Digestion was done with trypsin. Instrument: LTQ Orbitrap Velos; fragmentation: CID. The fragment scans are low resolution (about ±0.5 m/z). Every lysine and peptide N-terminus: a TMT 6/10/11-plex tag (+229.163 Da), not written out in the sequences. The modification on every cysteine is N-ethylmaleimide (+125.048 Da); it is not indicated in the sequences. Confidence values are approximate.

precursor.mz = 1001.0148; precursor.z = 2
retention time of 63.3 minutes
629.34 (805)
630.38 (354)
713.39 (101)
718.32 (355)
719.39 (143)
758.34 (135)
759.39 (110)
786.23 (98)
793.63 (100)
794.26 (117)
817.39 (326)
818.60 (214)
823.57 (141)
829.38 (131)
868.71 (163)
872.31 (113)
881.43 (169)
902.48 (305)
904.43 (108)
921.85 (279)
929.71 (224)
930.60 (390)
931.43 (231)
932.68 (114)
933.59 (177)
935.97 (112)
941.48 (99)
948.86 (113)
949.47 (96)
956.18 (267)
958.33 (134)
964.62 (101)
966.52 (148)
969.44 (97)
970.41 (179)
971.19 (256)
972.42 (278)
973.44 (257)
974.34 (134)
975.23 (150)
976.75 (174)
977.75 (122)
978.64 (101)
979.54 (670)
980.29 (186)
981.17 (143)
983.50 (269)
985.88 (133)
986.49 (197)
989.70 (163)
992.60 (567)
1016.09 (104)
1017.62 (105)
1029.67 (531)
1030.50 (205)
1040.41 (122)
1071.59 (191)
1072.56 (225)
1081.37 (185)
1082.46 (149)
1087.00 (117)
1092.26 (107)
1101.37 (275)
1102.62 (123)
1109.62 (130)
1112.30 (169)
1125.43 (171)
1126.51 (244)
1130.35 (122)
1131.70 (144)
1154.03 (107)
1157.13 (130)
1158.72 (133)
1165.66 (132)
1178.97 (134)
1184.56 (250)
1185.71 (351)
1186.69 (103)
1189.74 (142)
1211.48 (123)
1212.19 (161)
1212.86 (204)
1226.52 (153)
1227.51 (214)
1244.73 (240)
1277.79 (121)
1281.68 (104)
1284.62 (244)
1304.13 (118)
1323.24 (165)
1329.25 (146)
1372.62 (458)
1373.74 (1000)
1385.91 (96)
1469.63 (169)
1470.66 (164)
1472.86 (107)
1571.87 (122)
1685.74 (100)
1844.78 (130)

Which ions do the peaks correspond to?
629.34 y4
758.34 y5
972.42 y7
1071.59 y8
1184.56 y9
718.32 b5
817.39 b6
930.60 b7
1029.67 b8
1372.62 b11
1469.63 y12 or b12
630.38 y4 iso1
719.39 b5 iso1
931.43 b7 iso1
1030.50 b8 iso1

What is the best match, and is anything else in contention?
1. SNTGEVIVTLEPCER | very strong